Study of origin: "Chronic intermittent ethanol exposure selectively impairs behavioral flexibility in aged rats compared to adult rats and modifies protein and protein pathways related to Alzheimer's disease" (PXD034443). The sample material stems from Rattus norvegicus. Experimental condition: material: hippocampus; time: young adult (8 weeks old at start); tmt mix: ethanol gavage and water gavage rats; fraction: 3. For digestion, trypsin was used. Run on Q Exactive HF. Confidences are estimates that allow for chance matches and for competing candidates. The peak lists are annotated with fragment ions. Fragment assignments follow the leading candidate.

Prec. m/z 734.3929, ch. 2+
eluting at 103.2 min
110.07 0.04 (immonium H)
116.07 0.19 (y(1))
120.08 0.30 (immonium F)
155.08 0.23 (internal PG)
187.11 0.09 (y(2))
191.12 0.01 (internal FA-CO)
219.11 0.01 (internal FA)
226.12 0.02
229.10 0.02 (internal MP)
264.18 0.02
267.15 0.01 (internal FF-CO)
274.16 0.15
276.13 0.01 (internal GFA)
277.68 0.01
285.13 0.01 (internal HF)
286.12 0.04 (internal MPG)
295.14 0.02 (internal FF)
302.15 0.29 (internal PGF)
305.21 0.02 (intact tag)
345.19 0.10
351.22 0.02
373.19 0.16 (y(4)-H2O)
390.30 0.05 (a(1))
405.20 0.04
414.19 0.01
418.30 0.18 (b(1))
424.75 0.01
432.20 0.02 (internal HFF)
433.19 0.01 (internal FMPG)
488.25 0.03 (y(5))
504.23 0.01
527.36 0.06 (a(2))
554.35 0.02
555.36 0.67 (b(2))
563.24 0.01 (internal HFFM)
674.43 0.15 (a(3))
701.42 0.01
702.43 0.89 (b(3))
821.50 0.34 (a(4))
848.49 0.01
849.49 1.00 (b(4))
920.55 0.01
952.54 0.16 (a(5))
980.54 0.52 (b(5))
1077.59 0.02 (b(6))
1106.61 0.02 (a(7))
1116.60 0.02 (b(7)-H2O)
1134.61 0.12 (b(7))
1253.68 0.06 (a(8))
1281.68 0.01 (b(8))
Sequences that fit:
* [TMTpro]-LHFFMPGFAP (99%)
Molecular formula: C67[13C]7H103N13[15N]2O14S
Mass error: +0.5 ppm
Matched intensity: 93%
Measured neutral mass: 1466.771 Da
Termini: one end was not made by the enzyme